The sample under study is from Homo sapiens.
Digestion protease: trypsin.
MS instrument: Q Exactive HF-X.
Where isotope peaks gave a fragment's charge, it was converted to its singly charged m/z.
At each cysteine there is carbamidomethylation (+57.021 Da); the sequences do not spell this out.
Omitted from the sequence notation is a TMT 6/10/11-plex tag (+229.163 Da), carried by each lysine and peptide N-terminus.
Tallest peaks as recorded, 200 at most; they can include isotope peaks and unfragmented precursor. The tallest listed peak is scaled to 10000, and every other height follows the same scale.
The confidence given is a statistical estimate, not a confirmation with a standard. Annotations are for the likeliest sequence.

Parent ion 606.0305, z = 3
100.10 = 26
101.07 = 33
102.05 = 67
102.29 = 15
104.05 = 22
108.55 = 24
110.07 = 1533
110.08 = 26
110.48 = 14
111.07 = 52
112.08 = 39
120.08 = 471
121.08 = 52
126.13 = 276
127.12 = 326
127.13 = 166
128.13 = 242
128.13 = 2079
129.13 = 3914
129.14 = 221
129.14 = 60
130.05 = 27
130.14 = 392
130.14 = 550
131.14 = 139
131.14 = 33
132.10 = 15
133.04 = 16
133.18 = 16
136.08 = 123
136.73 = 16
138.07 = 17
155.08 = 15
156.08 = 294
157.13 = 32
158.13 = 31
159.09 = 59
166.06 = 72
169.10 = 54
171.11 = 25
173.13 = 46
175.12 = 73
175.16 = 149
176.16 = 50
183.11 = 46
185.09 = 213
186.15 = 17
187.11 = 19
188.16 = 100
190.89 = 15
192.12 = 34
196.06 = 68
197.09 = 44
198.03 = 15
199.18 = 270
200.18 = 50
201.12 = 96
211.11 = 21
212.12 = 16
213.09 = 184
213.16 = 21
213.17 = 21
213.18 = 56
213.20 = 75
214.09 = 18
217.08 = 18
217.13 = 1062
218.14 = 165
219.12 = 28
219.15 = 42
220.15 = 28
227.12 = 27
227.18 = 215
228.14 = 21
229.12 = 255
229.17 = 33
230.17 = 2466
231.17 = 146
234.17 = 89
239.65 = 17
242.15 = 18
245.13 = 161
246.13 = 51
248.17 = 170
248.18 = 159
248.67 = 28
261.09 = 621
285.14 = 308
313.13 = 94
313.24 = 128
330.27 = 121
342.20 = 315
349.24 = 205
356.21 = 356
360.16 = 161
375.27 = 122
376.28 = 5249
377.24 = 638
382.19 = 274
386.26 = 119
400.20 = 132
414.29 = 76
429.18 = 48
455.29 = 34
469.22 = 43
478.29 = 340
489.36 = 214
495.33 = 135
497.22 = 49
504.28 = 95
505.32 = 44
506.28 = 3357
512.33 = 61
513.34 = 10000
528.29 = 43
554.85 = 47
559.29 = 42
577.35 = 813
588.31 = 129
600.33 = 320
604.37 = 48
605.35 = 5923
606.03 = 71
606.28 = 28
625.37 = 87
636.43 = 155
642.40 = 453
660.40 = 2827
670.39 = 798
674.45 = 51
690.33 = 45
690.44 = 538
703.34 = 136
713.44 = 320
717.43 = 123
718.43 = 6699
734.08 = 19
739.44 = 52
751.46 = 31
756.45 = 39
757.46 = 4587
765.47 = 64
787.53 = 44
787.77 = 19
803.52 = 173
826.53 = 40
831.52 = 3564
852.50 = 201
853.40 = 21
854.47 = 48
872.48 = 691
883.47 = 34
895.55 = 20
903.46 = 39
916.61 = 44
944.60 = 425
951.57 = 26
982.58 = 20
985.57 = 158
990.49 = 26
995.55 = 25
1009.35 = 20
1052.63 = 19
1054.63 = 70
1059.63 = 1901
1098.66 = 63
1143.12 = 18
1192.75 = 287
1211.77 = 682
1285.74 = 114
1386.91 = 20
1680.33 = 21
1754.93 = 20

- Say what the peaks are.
  - y1 +K, 376.28
- y2 +H, 513.34
- y3 +F, 660.40
- y4 +P, 757.46
- y5 +D, 872.48
- y6 +I, 985.57
- y7 +L, 1098.66
- b1 +F, 377.24
- b2 +E, 506.28
- b4 +VI, 718.43
- b5 +L, 831.52
- b6 +I, 944.60
- b7 +D, 1059.63
- y2-18, 495.33
- y4-18, 739.44
- y5-18, 854.47
- b9-18, 1285.74
- a1, 349.24
- a2, 478.29
- a3, 577.35
- a4, 690.44
- a5, 803.52
- a6, 916.61
- parent^3, 606.03
- DP-28 internal, 185.09
- IL-28 internal, 199.18
- EV-28 internal, 201.12
- EV-18 internal, 211.11
- DP internal, 213.09
- VI internal, 213.16
- PF-28 internal, 217.13
- IL internal, 227.18
- EV internal, 229.12
- PF internal, 245.13
- FH internal, 285.14
- EVI internal, 342.20
- DPF internal, 360.16
- PFH internal, 382.19
- EVIL internal, 455.29
- DPFH internal, 497.22
- Imm-E, 102.05
- Imm-H, 110.07
- Imm-F, 120.08
- intact tag, 230.17
- reporter ion, 126.13
- reporter ion, 127.12
- reporter ion, 127.13
- reporter ion, 128.13
- reporter ion, 128.13
- reporter ion, 129.13
- reporter ion, 129.14
- reporter ion, 129.14
- reporter ion, 130.14
- reporter ion, 130.14
- reporter ion, 131.14
- reporter ion, 131.14
- Imm-H iso1, 111.07
- Imm-F iso1, 121.08
- IL-28 internal iso1, 200.18
- PF-28 internal iso1, 218.14
- intact tag iso1, 231.17
- PF internal iso1, 246.13

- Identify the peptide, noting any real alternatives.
  1. FEVILIDPFHK - high, 99%

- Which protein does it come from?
  Large ribosomal subunit protein eL15 (RPL15, P61313), residues 130 to 140.

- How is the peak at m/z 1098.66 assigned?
  At m/z 1098.66 the ion is y7, which denotes the last 7 residues (LIDPFHK), charge 1+.